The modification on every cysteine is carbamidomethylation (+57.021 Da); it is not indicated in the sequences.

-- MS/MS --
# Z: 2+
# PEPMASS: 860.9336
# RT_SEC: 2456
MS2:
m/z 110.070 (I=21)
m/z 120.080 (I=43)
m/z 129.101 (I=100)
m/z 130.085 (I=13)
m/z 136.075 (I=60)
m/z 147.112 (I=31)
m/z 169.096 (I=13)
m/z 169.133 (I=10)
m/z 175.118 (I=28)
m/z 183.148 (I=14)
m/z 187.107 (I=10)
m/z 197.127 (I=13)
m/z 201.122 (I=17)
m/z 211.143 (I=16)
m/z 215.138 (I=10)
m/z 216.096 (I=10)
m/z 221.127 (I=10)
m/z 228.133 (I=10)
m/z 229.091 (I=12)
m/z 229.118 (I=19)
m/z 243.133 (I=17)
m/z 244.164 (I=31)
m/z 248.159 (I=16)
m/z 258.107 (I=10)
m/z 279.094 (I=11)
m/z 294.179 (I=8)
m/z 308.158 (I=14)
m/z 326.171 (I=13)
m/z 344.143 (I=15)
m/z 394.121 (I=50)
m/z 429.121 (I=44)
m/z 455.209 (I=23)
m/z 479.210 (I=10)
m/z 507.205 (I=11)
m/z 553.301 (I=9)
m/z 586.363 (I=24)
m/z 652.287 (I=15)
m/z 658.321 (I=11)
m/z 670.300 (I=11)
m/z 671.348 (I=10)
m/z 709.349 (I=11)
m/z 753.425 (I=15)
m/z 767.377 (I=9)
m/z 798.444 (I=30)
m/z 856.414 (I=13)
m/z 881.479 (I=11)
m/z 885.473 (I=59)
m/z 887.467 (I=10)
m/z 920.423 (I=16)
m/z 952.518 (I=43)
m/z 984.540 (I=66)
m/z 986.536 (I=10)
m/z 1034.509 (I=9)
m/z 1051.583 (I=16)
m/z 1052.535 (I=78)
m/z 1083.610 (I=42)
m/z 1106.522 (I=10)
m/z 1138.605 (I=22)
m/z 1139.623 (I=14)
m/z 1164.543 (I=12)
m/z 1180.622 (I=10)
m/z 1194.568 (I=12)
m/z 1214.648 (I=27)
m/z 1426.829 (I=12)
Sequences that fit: {"YDDLMVVSPDVGGVVR": "high, 99%"}
Error: +1.4 ppm
Share of listed intensity explained: 32%
Bond coverage: 9 of 15
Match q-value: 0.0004
Precursor neutral mass: 1719.853 Da
Peak labels: imm(Y) (136.075), y1 (175.118), b2 (279.094), internal-DDL (344.143), b3 (394.121), a4 (479.210), b4 (507.205), y6 (586.363), y8 (798.444), y9 (885.473), y10 (984.540), y11 (1083.610), y12 (1214.648)

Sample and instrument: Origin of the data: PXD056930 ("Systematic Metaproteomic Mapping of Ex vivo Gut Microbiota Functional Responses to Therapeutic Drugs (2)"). Sample details: organism: human gut metagenome; material: feces (ex vivo cultured gut microbiota). Digest: trypsin. The peptide ions were fragmented by HCD; the mass spectrometer was Orbitrap Exploris 480.